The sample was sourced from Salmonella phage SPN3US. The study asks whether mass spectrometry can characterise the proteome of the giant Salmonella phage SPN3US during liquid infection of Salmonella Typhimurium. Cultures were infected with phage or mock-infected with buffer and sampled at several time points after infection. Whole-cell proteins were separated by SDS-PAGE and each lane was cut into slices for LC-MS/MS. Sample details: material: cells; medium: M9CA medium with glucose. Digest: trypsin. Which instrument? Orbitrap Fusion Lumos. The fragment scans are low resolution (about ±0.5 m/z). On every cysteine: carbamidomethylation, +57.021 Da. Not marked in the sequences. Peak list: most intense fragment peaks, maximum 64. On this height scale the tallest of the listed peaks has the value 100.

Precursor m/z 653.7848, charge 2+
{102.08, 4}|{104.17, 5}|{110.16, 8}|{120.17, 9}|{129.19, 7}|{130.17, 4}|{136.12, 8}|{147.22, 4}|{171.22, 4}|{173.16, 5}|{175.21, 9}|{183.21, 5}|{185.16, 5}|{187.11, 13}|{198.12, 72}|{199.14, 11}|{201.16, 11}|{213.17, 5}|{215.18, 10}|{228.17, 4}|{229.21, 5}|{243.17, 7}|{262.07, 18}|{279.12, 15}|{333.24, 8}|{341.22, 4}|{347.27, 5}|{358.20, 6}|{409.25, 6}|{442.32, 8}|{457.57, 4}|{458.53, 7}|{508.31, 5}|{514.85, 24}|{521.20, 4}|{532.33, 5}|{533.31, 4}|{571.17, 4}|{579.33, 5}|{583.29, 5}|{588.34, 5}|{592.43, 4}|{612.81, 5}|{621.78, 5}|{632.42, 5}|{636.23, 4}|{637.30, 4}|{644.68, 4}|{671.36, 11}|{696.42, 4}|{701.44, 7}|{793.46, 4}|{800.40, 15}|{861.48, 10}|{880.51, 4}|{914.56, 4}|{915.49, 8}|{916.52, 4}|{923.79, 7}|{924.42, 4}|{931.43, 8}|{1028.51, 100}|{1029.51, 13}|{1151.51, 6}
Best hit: MM(ox)PMEYVFSR
Confidence in the match: likely
Other candidates: M(ox)MPMEYVFSR - long shot
Observed mass: 1305.555 Da
Annotated peaks for the leading candidate:
y1 175.21
y2 262.07
y3 409.25
y4 508.31
y5 671.36
y6 800.40
y7 931.43
y8 1028.51
y8²⁺ 514.85
y9²⁺ 588.34
b2 279.12
b5 636.23
b3-H2O 358.20
imm. F 120.17
imm. Y 136.12
y8 13C 1029.51